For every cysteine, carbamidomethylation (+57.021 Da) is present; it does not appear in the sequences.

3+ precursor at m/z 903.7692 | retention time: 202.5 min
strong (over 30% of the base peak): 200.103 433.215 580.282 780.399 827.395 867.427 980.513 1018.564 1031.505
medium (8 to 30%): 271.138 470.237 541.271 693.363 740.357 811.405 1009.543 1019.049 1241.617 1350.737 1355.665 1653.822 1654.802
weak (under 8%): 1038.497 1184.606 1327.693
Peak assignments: 433.215 y5; 580.282 y6; 693.363 y7; 780.399 y8; 867.427 y9; 980.513 y10; 1184.606 y12; 1241.617 y13; 1355.665 y15; 827.395 y18^2+; 200.103 b2; 271.138 b3; 470.237 b5; 541.271 b6; 740.357 b8; 811.405 b9; 1038.497 b12-18
Candidates:
- AQAQAAQAASSAPSNGGGGFLSSIFGSGGR: 99%
Theoretical neutral mass: 2708.2903 Da | Mass error: -1.7 ppm | From protein: DUF2076 domain-containing protein (PP_4770, Q88DQ3) | Position in protein: 78-107 | Protein's organism: Pseudomonas putida | Neutral mass: 2708.286 Da | Residues whose order the peaks leave open: A1-Q2, Q4-A5, Q7-A8, S10-A12, P13-N15, G19-F20, G26-R30

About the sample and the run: Sampled organism(s): Pseudomonas putida KT2440. Experimental condition: strain: PaW85 (KT2440 isogenic); material: whole cells; genotype: rluA deletion; medium: M9 glucose + casamino acids; time: mid-log phase. Digestion was done with trypsin. What were the spectra measured on? LTQ Orbitrap XL.